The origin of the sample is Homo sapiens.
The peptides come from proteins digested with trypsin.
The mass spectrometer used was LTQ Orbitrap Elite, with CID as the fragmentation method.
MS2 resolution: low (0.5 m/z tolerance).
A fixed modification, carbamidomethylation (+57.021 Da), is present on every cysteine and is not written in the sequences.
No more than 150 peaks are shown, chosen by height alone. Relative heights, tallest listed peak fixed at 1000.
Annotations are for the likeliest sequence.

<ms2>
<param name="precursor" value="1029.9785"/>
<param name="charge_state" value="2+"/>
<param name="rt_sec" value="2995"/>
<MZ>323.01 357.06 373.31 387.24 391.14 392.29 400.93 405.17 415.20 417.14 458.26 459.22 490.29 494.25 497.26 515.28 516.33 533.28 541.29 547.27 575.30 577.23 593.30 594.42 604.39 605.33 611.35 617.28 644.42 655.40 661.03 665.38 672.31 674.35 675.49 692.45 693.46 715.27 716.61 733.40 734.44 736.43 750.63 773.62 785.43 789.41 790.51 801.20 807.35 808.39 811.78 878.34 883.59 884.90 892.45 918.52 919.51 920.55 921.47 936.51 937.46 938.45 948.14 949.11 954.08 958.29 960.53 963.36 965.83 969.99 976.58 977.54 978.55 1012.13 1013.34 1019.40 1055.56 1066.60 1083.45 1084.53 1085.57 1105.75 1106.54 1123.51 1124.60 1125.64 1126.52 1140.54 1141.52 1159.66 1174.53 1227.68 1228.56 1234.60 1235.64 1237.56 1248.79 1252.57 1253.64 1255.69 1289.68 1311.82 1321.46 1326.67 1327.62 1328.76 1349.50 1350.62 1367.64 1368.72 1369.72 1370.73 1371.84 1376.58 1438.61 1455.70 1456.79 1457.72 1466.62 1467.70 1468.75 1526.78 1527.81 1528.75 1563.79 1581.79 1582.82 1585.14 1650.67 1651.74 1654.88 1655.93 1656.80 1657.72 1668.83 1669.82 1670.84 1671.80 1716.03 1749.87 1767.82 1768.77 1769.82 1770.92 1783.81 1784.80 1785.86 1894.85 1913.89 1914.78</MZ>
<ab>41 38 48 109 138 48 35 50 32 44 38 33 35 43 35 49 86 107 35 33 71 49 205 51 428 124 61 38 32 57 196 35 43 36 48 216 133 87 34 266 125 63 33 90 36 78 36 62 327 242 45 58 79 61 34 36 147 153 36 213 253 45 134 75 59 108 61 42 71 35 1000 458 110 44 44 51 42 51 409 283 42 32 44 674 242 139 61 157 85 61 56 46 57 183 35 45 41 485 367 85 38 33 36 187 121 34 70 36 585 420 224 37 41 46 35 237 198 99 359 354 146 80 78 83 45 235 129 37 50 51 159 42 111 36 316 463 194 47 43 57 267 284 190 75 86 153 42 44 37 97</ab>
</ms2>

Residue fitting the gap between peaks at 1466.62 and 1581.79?
The step is 115.17; aspartate (D) has residue mass 115.03 and matches it.

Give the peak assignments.
m/z 405.17: y3
m/z 533.28: y4
m/z 604.39: y5
m/z 733.40: y6
m/z 976.58: y9
m/z 1123.51: y10
m/z 1252.57: y11
m/z 1367.64: y12
m/z 1466.62: y13
m/z 1581.79: y14
m/z 1668.83: y15
m/z 1767.82: y16
m/z 391.14: b3
m/z 593.30: b5
m/z 692.45: b6
m/z 807.35: b7
m/z 936.51: b8
m/z 1083.45: b9
m/z 1140.54: b10
m/z 1227.68: b11
m/z 1326.67: b12
m/z 1455.70: b13
m/z 1526.78: b14
m/z 1654.88: b15
m/z 1783.81: b16
m/z 387.24: y3-18
m/z 515.28: y4-18
m/z 516.33: y4-17
m/z 715.27: y6-18
m/z 1106.54: y10-17
m/z 1234.60: y11-18
m/z 1563.79: y14-18
m/z 1650.67: y15-18
m/z 1749.87: y16-18
m/z 373.31: b3-18
m/z 575.30: b5-18
m/z 674.35: b6-18
m/z 789.41: b7-18
m/z 918.52: b8-18
m/z 1066.60: b9-17
m/z 1438.61: b13-17
m/z 1894.85: b17-18
m/z 919.51: y8 or b8-17
m/z 392.29: b3+i
m/z 594.42: b5+i
m/z 605.33: y5+i
m/z 734.44: y6+i
m/z 977.54: y9+i
m/z 1084.53: b9+i
m/z 1124.60: y10+i
m/z 1141.52: b10+i
m/z 1253.64: y11+i
m/z 1327.62: b12+i
m/z 1368.72: y12+i
m/z 1456.79: b13+i
m/z 1467.70: y13+i
m/z 1527.81: b14+i
m/z 1582.82: y14+i
m/z 1655.93: b15+i
m/z 1768.77: y16+i

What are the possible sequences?
1. YKVSDVDEFGSVEAQEEK - 99%

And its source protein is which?
Methylcytosine dioxygenase TET2 (TET2, Q6N021), residues 1421 to 1438.

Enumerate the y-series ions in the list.
y3, y4, y5, y6, y9, y10, y11, y12, y13, y14, y15 and y16.

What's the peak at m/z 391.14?
The ion b3 accounts for m/z 391.14: the first 3 residues (YKV), charge 1+.

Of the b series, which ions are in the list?
b3, b5, b6, b7, b8, b9, b10, b11, b12, b13, b14, b15 and b16.